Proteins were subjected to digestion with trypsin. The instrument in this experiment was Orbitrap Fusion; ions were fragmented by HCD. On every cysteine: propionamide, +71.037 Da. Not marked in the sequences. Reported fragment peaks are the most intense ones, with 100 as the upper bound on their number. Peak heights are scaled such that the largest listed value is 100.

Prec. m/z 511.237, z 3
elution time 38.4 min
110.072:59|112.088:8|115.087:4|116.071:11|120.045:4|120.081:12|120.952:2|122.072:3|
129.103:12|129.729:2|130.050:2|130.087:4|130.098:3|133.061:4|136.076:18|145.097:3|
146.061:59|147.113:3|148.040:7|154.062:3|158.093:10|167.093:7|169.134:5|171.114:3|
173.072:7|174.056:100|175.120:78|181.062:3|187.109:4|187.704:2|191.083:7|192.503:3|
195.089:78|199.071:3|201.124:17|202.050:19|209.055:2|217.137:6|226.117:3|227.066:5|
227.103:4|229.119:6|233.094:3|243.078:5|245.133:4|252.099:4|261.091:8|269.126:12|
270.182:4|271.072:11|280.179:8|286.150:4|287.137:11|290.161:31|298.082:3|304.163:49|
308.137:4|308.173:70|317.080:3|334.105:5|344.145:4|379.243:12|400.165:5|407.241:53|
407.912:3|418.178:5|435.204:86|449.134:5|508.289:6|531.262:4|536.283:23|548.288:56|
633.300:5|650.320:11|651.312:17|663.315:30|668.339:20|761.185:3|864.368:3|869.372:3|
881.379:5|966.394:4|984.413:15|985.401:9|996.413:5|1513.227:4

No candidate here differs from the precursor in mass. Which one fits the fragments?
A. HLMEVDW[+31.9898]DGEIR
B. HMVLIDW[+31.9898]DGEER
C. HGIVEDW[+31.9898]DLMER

C

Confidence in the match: probable, 90%
Assigned peaks: 110.07 -> Imm-H | 112.09 -> Imm-R-NH3 | 158.09 -> y1-NH3 | 167.09 -> a2 | 171.11 -> int(GI) | 175.12 -> y1 | 195.09 -> b2 | 201.12 -> int(VE-CO) | 217.14 -> int(LM-CO) | 229.12 -> int(VE) | 233.09 -> int(ME-CO) | 245.13 -> int(LM) | 261.09 -> int(ME) | 270.18 -> int(GIV) | 280.18 -> a3 | 286.15 -> y2-H2O | 287.14 -> y2-NH3 | 290.16 -> b3-H2O | 304.16 -> y2 | 308.17 -> b3 | 334.11 -> int(DW[+31.9898]) | 344.15 -> int(VED) | 379.24 -> a4 | 407.24 -> b4 | 418.18 -> y3-NH3 | 435.20 -> y3 | 449.13 -> int(DW[+31.9898]D) | 508.29 -> a5 | 531.26 -> y4-NH3 | 536.28 -> b5 | 548.29 -> y4 | 633.30 -> b6-H2O | 651.31 -> b6 | 663.32 -> y5 | 881.38 -> y6 | 966.39 -> b8-H2O | 984.41 -> b8 | 996.41 -> y7